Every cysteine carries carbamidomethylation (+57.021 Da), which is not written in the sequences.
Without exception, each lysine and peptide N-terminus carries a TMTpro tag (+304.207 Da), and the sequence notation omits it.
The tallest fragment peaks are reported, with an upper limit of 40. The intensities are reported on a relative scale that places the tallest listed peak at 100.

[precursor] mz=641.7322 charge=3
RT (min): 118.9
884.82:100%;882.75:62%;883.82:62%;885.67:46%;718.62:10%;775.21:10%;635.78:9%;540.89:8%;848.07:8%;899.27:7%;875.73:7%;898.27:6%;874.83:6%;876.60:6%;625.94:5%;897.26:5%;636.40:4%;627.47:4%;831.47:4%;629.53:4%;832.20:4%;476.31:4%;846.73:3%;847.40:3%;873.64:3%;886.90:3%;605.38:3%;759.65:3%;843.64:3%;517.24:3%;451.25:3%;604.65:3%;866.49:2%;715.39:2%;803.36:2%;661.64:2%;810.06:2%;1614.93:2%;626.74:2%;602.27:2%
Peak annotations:
mz,ion
602.27,y5
715.39,y6 +L
843.64,y7 +Q
759.65,y10++ +LKE
476.31,b3++ +TLK
540.89,b4++ +E
718.62,b7++ +QLN
775.21,b8++ +L
831.47,b9++ +L
635.78,precursor-H2O+++
Sequences that fit:
  TLKEQLNLLSR, probable, 90%
Modified residues: only the fixed ones; Formula: C73[13C]14H153N19[15N]4O24; Precursor mass error: -3.2 ppm; Order not fixed by the main ion series: L2-K3, S10-R11

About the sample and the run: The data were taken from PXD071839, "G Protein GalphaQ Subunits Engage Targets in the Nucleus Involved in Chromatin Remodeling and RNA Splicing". The sample was sourced from Homo sapiens. Sample conditions: strain: HEK293A; material: cells; extract: streptavidin pulldown of biotinylated proteins; multiplexed conditions: Galphaq(Q209L)-TurboID, Galphaq(wild type)-TurboID, TurboID-CaaX control. Digestion was done with trypsin. Spectra were recorded on Orbitrap Fusion using CID fragmentation. Expect fragment mass errors of up to 0.5 m/z.